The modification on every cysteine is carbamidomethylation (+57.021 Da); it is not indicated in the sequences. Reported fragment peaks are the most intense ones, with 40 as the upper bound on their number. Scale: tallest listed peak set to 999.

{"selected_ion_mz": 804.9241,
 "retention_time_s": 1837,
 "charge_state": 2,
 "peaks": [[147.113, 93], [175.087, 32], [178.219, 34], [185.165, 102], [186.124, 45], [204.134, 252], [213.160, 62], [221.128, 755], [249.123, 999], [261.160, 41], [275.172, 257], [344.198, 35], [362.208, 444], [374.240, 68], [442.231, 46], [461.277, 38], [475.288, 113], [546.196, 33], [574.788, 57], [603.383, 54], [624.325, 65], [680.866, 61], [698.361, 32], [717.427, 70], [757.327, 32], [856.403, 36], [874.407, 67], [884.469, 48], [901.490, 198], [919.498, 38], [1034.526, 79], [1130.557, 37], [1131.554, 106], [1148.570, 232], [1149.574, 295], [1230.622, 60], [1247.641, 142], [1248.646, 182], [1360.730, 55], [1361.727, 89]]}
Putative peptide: TFLVNDW[Oxidation]NKTVAGK
Chance of being right: 90%
Mods: oxidation on W7
Formula: C73H113N19O22
Monoisotopic mass: 1607.8308 Da
Explained intensity: 96%
Cleavages seen: 12 of 13
Species: Flavobacterium johnsoniae
Measured neutral mass: 1607.834 Da
Stretches of unproven order: T1-F2
Peak labels: 249.123 is b2; 221.128 is a2; 362.208 is b3; 1149.574 is y10 isotope; 275.172 is y3; 204.134 is y2; 1148.570 is y10; 901.490 is y8-H2O; 1248.646 is y11 isotope; 1247.641 is y11; 475.288 is y5; 1131.554 is y10-NH3; 185.165 is int(LV-CO); 147.113 is y1; 1361.727 is y12 isotope; 1034.526 is y9; 717.427 is y7; 374.240 is y4; 874.407 is b7-H2O; 624.325 is y11 2+; 213.160 is int(LV); 680.866 is y12 2+; 1230.622 is y11-NH3; 574.788 is y10 2+; 1360.730 is y12; 603.383 is y6; 442.231 is int(LVND); 186.124 is y2-H2O; 261.160 is int(FL); 461.277 is b4; 919.498 is y8; 1130.557 is y10-H2O; 344.198 is b3-H2O; 546.196 is int(NDW[Oxidation]N)

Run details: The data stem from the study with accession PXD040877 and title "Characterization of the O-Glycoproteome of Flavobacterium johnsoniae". Origin (species): Flavobacterium johnsoniae UW101. The sample was digested using trypsin. Instrument for these spectra: Orbitrap Fusion Lumos.